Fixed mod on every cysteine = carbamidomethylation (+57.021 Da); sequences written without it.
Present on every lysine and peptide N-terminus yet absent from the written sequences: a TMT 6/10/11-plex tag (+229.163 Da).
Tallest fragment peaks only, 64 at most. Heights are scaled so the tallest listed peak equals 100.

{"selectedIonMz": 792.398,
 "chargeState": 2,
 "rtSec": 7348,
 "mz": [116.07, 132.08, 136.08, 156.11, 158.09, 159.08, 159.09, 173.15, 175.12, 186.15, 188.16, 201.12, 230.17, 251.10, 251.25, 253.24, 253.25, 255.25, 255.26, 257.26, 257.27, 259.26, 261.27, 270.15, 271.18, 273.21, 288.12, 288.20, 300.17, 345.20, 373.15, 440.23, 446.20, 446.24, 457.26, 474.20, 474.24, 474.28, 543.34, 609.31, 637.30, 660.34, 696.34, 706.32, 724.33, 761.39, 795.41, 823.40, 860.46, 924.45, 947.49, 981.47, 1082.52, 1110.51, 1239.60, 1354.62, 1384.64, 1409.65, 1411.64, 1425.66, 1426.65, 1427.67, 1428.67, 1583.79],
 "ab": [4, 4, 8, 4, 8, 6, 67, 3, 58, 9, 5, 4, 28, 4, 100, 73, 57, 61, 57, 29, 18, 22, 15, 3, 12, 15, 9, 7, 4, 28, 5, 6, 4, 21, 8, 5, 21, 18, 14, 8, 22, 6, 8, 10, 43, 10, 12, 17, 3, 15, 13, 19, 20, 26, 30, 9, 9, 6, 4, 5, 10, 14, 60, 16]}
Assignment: DEYSVTGEWIR (confidence 99%)
Calculated mass: 1582.7830 Da | Explained intensity: 48% | Bonds covered: 10 of 10 | Neutral mass: 1582.781 Da
Matched peaks:
imm(Y): 136.08
y1-NH3: 158.09
imm(W): 159.09
y1: 175.12
intact tag: 230.17
y2-NH3: 271.18
int(TGE): 288.12
y2: 288.20
b1: 345.20
int(GEW): 373.15
a2: 446.24
y3-NH3: 457.26
int(TGEW): 474.20
b2: 474.24
y3: 474.28
a3: 609.31
b3: 637.30
y5: 660.34
a4: 696.34
b4-H2O: 706.32
b4: 724.33
y6: 761.39
a5: 795.41
b5: 823.40
y7: 860.46
b6: 924.45
y8: 947.49
b7: 981.47
a8: 1082.52
b8: 1110.51
y10: 1239.60
parent: 1583.79

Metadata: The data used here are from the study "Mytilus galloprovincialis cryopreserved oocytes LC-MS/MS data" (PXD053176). The sample analysed here came from Mytilus galloprovincialis. Conditions of this sample: material: oocytes; multiplexed conditions: seawater control, DMSO 1.5 M, ethylene glycol 1.5 M, each cryoprotectant with flash freezing or monitored slow freezing; fraction: 3. Digestion: trypsin. Instrument | LTQ Orbitrap Elite.